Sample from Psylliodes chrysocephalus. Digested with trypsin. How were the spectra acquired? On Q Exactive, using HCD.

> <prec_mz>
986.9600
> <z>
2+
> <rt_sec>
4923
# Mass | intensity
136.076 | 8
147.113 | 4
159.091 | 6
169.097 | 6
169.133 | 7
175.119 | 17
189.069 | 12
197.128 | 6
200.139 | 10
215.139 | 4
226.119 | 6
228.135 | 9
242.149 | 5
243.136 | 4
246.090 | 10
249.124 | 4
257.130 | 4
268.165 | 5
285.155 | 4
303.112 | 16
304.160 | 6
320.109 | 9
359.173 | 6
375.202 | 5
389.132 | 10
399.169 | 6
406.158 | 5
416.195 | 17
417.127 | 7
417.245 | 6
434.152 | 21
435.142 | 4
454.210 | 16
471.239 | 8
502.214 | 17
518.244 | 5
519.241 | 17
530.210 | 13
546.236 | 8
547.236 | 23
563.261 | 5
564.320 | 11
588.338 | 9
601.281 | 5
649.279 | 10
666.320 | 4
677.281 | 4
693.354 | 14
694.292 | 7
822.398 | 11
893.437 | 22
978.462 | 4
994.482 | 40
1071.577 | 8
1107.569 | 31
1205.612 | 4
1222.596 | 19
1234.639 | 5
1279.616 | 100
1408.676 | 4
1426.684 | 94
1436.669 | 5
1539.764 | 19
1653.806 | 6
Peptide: MGMNLFGDLTAEEFLER, 0.99
Bond coverage: 15 of 16; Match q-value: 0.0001; Observed mass: 1971.905 Da
Annotation:
175.12 y1
189.07 b2
197.13 int LT-H2O
200.14 int NL-CO
215.14 int LT
228.14 int NL
243.14 int LE
246.09 int MN
303.11 int GMN
304.16 y2
320.11 b3
359.17 int MNL
375.20 int NLF
406.16 a4
416.20 int GMNL
417.13 b4-NH3
417.25 y3
434.15 b4
519.24 a5
530.21 b5-NH3
547.24 b5
564.32 y4
677.28 b6-NH3
693.35 y5
822.40 y6
893.44 y7
994.48 y8
1107.57 y9
1222.60 y10
1279.62 y11
1408.68 y12-H2O
1426.68 y12
1539.76 y13
1653.81 y14